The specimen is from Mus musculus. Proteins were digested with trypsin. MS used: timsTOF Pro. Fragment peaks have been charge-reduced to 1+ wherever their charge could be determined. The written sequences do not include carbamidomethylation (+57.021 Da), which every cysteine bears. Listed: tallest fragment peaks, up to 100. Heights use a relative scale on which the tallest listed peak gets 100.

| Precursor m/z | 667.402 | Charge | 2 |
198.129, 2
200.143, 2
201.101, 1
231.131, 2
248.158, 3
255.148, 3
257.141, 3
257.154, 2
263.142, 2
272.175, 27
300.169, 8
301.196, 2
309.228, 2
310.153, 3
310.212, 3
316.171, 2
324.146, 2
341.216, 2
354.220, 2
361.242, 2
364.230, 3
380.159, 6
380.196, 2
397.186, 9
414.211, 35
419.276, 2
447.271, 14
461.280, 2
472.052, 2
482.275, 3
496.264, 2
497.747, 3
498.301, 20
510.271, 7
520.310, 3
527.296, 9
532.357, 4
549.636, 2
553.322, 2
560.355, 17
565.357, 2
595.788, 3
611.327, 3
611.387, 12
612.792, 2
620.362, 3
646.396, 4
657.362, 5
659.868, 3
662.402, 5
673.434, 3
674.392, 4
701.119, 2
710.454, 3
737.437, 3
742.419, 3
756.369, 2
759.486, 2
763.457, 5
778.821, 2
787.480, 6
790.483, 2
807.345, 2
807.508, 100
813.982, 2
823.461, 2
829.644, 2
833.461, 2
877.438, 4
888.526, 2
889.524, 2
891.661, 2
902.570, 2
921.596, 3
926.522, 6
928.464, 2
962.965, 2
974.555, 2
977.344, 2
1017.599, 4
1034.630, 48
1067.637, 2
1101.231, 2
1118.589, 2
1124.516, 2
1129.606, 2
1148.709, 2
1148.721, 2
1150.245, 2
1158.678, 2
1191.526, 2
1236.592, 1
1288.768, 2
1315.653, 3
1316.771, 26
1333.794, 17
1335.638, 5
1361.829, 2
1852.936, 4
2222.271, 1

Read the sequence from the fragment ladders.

The precursor has m/z 667.402 and charge 2+, which gives a neutral mass of 1332.789 Da.

From a start of water plus a proton (19.018), the y ions read from the C-terminal end:
y2 248.158: +229.140 = a mass that would fit K + T
y3 361.242: +113.084 = L/I
y4 498.301: +137.059 = H
y5 611.387: +113.086 = L/I
y6 710.454: +99.067 = V
y7 807.508: +97.054 = P
y9 1034.630: +227.122 = a mass that would fit A + R, or L/I + N, or Q + V
From the last y ion up to MH+: 299.17 = a mass that would fit L/I + W

The b-ion series, read from the N-terminus, with a start of 1.007 (one proton):
b2 300.169: +299.162 = a mass that would fit L/I + W
b3 414.211: +114.042 = N
b4 527.296: +113.085 = L/I

From these steps alone: [299.162 Da]NLPVLHL[229.140 Da]. Any L could be I.

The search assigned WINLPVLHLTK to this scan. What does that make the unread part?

299.162 Da is WI, whose residues add up to 299.163.
229.140 Da is TK, whose residues add up to 229.143.
Total: 1332.792 Da calculated, 1332.789 Da from the precursor.

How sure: almost certain, 99%
Explained peaks:
y2 +TK 248.158
y3 +L 361.242
y4 +H 498.301
y5 +L 611.387
y6 +V 710.454
y7 +P 807.508
y9 +NL 1034.630
b2 +WI 300.169
b3 +N 414.211
b4 +L 527.296
y2-NH3 231.131
y7-NH3 790.483
y8-H2O 902.570
y9-NH3 1017.599
y10-H2O++ 565.357
b3-NH3 397.186
b4-NH3 510.271
a2 272.175
precursor 1333.794
LPV internal 310.212
INL internal 341.216
LHL internal 364.230
PVLH internal 447.271
PVLHL internal 560.355